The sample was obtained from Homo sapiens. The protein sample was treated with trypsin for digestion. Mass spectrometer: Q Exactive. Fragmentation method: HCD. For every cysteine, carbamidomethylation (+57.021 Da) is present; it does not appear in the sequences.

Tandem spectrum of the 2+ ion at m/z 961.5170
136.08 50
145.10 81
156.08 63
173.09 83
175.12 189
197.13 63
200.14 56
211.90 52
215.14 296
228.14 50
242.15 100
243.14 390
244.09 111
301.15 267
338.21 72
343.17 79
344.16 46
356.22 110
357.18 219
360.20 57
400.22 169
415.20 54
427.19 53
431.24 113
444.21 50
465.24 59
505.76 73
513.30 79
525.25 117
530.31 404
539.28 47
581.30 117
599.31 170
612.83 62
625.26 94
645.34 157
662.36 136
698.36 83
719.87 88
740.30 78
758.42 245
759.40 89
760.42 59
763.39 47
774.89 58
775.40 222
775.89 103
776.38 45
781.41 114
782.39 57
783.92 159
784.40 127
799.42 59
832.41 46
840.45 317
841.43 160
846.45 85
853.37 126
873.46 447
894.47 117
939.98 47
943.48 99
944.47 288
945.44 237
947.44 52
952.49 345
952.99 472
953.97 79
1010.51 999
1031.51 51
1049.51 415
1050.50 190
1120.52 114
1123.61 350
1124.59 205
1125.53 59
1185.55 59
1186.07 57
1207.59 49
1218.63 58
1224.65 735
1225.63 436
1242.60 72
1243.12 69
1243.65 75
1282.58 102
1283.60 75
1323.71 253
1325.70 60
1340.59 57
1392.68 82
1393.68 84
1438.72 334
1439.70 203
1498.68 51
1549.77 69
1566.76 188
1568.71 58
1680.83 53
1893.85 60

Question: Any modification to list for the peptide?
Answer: No modifications to list.

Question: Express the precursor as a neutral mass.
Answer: 1921.019 Da, where the mass equals 2 times (m/z − 1.00728).

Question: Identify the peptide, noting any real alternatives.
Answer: EIIQDVTLHDLDVANAR
Posterior probability: 0.99
Alternative assignments: nothing close

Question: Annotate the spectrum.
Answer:
1010.51	y9
1224.65	y11
952.99	parent-17^2
873.46	y8
530.31	y5
243.14	b2
1123.61	y10
952.49	parent-18^2
1438.72	y13
840.45	y15^2
215.14	a2
1323.71	y12
758.42	y7
775.40	y14-17^2
357.18	int. IQD
175.12	y1
1566.76	y14
599.31	b5
783.92	y14^2
645.34	y6
662.36	y12^2
581.30	b5-18
781.41	b7-18
431.24	y4
244.09	int. QD
356.22	b3
242.15	int. IQ
719.87	y13^2
1393.68	b12+i
698.36	b6
1392.68	b12
343.17	y3-17
505.76	y9^2
338.21	b3-18
1549.77	y14-17
612.83	y11^2
799.42	b7
774.89	y14-18^2
782.39	b7-17
360.20	y3
444.21	int. QDVT
1207.59	y11-17

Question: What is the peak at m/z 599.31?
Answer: It is b5 at m/z 599.31: the first 5 residues (EIIQD), charge 1+.

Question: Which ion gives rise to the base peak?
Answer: That's y9 at m/z 1010.51, in other words the last 9 residues (HDLDVANAR), charge 1+.